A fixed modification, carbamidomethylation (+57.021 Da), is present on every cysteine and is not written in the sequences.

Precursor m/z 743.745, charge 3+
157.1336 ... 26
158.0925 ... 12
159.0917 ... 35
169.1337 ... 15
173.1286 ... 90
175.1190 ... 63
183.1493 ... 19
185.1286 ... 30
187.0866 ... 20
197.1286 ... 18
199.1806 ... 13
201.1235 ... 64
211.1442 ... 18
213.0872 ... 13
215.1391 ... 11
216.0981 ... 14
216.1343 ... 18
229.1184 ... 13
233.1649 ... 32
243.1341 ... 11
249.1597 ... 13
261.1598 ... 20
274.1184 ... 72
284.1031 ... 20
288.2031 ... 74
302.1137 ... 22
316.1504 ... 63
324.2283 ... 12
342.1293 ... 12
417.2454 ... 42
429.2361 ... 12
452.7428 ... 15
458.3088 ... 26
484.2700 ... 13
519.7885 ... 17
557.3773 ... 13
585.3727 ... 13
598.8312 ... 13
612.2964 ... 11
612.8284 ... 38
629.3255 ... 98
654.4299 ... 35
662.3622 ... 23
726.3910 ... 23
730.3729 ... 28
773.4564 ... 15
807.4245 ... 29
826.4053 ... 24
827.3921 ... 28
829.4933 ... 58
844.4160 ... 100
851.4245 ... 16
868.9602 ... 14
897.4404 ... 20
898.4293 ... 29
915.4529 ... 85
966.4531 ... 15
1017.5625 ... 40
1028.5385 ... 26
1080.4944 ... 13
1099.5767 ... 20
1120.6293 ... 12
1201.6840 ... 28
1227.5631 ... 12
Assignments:
mz,ion
175.1190,y1
288.2031,y2
417.2454,y3
629.3255,y5
730.3729,y6
844.4160,y7
915.4529,y8
1028.5385,y9
1099.5767,y10
201.1235,b2
316.1504,b3
429.2361,b4
807.4245,b7
452.7428,b8^2
1017.5625,b9
1201.6840,b11
158.0925,y1-NH3
612.2964,y5-NH3
826.4053,y7-H2O
827.3921,y7-NH3
897.4404,y8-H2O
898.4293,y8-NH3
173.1286,a2
157.1336,int. LA-CO
183.1493,int. PI-CO
185.1286,int. LA
211.1442,int. PI
213.0872,int. PD
215.1391,int. EL-CO
216.0981,int. NT
216.1343,int. SK
229.1184,int. LD
243.1341,int. EL
324.2283,int. PIL
342.1293,int. PDE
Sequences that fit:
1) SLDISKYPILALANTPDELR - 99%
PTMs: none
Bonds covered: 15 of 19
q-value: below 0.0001

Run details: Species: Aliivibrio salmonicida LFI1238. Experimental condition: strain: LFI1238; medium: minimal medium with 1% beta-chitin as sole carbon source; time: mid-exponential phase. Digestion: trypsin. The peptide ions were fragmented by HCD; the mass spectrometer was Q Exactive.